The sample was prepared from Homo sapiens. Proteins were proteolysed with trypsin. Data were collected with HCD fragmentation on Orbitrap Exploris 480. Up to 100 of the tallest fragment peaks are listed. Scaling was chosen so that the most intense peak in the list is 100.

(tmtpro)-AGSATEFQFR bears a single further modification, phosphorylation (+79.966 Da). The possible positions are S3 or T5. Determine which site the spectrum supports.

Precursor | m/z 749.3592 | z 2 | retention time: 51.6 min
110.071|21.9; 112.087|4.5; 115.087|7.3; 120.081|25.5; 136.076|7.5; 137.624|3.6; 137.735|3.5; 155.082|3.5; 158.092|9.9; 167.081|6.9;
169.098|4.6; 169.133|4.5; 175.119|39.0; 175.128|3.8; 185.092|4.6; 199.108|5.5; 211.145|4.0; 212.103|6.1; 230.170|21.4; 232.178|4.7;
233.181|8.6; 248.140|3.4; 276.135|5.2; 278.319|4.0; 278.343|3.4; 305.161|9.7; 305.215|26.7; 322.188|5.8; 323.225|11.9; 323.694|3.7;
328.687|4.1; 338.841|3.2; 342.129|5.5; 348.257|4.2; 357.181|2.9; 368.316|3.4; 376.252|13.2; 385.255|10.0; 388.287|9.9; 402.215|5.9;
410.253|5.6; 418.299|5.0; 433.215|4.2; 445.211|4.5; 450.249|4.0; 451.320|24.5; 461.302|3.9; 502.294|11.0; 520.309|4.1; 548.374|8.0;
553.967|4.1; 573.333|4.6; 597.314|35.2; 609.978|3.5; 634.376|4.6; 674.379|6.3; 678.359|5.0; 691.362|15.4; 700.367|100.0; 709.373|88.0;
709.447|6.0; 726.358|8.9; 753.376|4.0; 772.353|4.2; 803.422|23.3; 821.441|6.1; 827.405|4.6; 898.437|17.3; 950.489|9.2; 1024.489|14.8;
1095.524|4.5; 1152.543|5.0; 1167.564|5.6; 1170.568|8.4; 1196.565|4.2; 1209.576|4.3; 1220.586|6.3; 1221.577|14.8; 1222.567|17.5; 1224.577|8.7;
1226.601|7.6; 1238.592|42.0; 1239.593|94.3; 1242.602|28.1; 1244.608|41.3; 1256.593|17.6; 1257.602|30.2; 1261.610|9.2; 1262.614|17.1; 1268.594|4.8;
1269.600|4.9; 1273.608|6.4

Answer: S3 ((tmtpro)-AGS(ph)ATEFQFR). Fits S3, not T5: y6 at 827.405 and y7 at 898.437.

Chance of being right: 99%
Peak annotations: 112.087 R-17 immonium; 120.081 F immonium; 158.092 y1-17; 175.119 y1; 305.161 y2-17; 305.215 tag ion; 322.188 y2; 348.257 a1; 376.252 b1; 433.215 y3-17; 450.249 y3; 502.294 b3-98; 573.333 b4-98; 597.314 y4; 674.379 b5-98; 700.367 prec-98^2; 726.358 y5; 772.353 b5; 803.422 b6-98; 827.405 y6; 898.437 y7; 950.489 b7-98; 1024.489 y9-98